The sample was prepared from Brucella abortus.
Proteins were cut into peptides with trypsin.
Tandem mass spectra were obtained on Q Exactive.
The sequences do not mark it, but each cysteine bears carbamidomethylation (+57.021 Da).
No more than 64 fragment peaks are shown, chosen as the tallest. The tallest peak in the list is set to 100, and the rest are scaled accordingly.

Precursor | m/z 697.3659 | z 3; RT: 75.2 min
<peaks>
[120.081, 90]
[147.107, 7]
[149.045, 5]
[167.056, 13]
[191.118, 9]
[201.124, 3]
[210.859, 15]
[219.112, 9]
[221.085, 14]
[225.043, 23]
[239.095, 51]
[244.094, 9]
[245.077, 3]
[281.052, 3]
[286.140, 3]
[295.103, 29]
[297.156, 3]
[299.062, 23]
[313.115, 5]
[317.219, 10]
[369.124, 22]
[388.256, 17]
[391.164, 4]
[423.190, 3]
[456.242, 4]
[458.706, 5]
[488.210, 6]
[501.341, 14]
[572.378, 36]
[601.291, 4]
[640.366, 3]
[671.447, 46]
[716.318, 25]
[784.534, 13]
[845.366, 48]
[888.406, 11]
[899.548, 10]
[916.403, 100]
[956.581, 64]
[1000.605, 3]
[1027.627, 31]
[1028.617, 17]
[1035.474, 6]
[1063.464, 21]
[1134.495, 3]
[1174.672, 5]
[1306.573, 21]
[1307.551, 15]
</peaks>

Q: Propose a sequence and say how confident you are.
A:
* SREDIDEAFAGDIVALAGLK (confidence 99%)

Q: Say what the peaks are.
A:
- 916.403: b8
- 120.081: Imm-F
- 956.581: y10
- 845.366: b7
- 671.447: y7
- 572.378: y6
- 1027.627: y11
- 716.318: b6
- 1063.464: b9
- 1306.573: b12
- 388.256: y4
- 501.341: y5
- 784.534: y8
- 888.406: a8
- 317.219: y3
- 899.548: y9
- 191.118: internal AF-CO
- 219.112: internal AF
- 244.094: internal AGD
- 488.210: b4
- 1035.474: a9
- 1174.672: y12
- 458.706: b8++
- 601.291: b5
- 391.164: internal FAGD
- 1134.495: b10
- 245.077: internal ED
- 423.190: b7++
- 286.140: internal GDI

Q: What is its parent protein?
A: Elongation factor G (fusA, Q57CQ5), residues 366 to 385.

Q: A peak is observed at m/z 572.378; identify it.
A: The peak at m/z 572.378 belongs to y6, i.e. the last 6 residues (ALAGLK), charge 1+.

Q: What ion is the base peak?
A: m/z 916.403 corresponds to b8, i.e. the first 8 residues (SREDIDEA), charge 1+.

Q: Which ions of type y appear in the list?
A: y3, y4, y5, y6, y7, y8, y9, y10, y11 and y12.